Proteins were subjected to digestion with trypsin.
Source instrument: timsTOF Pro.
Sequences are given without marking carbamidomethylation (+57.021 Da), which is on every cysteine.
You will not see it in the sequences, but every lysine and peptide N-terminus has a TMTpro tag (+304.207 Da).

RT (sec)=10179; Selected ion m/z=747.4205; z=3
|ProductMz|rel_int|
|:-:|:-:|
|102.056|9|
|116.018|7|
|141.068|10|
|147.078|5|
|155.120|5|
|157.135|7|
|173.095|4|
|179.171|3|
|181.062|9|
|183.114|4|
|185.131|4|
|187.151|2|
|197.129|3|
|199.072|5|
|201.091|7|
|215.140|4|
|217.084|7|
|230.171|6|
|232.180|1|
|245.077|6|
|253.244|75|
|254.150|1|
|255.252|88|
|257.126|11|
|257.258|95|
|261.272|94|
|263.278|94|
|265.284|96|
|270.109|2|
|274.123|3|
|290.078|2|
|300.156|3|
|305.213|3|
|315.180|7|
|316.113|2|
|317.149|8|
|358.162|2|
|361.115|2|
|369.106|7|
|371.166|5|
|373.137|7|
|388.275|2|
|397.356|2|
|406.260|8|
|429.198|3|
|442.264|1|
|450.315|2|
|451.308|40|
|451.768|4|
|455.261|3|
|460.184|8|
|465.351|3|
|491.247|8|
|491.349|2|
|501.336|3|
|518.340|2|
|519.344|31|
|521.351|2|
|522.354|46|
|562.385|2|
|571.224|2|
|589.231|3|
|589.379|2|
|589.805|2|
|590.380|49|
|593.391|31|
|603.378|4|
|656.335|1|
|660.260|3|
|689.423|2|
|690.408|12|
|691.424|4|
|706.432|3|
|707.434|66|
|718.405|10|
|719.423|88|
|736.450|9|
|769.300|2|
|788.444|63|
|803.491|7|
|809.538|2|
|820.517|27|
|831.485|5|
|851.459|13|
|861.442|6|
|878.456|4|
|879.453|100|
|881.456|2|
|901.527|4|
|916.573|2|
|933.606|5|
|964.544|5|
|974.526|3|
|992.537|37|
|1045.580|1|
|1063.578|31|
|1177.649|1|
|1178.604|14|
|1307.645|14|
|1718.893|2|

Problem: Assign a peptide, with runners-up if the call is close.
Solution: TIAECLADELINAAK
Estimated probability: 0.99
Close rivals: none

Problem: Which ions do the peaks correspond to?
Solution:
b5: 879.45
b4: 719.42
y4: 707.43
b3: 590.38
y2: 522.35
b6: 992.54
b7: 1063.58
b2: 519.34
y3: 593.39
y5: 820.52
b9: 1307.65
b8: 1178.60
a5: 851.46
y4-NH3: 690.41
E immonium: 102.06
CLAD internal: 460.18
b1: 406.26
y5-NH3: 803.49
y6: 933.61
a6: 964.54
a4: 691.42
LAD internal: 300.16
b2-H2O: 501.34
LADE internal: 429.20
whole tag: 305.21
b6-H2O: 974.53
b13: 1718.89
ADE internal: 316.11
a3: 562.39
a2: 491.35
DEL internal: 358.16
AEC internal: 361.12
y4-H2O: 689.42
y6-NH3: 916.57

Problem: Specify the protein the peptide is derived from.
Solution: Small ribosomal subunit protein uS7 (Rps5, A0A061HTF9), residues 168 to 182.